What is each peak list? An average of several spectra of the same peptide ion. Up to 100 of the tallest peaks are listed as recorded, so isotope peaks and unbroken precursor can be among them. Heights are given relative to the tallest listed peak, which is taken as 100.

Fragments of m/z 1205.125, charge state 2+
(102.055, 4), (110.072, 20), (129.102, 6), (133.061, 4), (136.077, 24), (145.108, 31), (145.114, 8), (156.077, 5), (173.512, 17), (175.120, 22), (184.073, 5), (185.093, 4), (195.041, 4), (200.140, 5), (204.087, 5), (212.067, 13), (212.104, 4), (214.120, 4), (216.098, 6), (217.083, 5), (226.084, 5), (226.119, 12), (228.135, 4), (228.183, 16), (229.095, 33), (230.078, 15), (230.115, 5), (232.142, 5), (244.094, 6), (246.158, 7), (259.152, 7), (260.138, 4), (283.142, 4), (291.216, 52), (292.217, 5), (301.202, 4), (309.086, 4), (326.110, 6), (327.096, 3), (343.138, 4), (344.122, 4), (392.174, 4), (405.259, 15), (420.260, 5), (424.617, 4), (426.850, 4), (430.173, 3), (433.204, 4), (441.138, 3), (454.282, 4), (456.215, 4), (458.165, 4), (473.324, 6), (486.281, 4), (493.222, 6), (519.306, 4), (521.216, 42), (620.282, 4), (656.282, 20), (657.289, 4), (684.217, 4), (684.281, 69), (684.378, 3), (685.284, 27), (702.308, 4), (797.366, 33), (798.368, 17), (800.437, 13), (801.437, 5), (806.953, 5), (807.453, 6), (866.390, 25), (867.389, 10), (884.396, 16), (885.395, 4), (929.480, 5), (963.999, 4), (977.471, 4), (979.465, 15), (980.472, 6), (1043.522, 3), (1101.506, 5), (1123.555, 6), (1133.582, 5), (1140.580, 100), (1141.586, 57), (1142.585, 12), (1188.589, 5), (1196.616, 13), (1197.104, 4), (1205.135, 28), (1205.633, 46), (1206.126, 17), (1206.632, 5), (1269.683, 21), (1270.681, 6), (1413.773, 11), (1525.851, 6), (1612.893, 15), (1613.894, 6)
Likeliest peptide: [iTRAQ4plex]-SC[Carbamidomethyl]EYISLK[iTRAQ4plex]PNENNNIVAR (confident, 99%)
PTMs: an iTRAQ 4-plex tag on the N-terminus, carbamidomethylation on C2 and an iTRAQ 4-plex tag on K8; Matched intensity: 71%; Residues whose order the peaks leave open: L7-K8, N12-V16
Fragment assignments: 102.055 immonium E | 136.077 immonium Y | 145.108 tag ion | 175.120 y1 | 200.140 internal NI-CO | 212.104 internal PN | 216.098 internal NE-CO | 226.084 internal NE-H2O | 228.135 internal NI | 229.095 internal NN | 232.142 b1 | 244.094 internal NE | 246.158 y2 | 343.138 internal NNN | 392.174 b2 | 456.215 internal NNNI | 473.324 internal SLK[iTRAQ4plex] | 493.222 a3 | 521.216 b3 | 656.282 a4 | 657.289 a4 isotope | 684.281 b4 | 685.284 b4 isotope | 797.366 b5 | 798.368 b5 isotope | 800.437 y7 | 801.437 y7 isotope | 806.953 y13++ | 807.453 y13++ isotope | 866.390 b6-H2O | 867.389 b6-H2O isotope | 884.396 b6 | 885.395 b6 isotope | 929.480 y8 | 979.465 b7-H2O | 980.472 b7-H2O isotope | 1043.522 y9 | 1123.555 y10-NH3 | 1140.580 y10 | 1141.586 y10 isotope | 1142.585 y10 2nd isotope | 1196.616 precursor-NH3++ | 1197.104 precursor-NH3++ isotope | 1205.135 precursor++ | 1205.633 precursor++ isotope | 1206.126 precursor++ 2nd isotope | 1206.632 precursor++ 3rd isotope | 1269.683 b8 | 1270.681 b8 isotope | 1525.851 y12 | 1612.893 y13 | 1613.894 y13 isotope

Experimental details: The analysed material came from Plasmodium falciparum. Tandem mass spectra were obtained by HCD.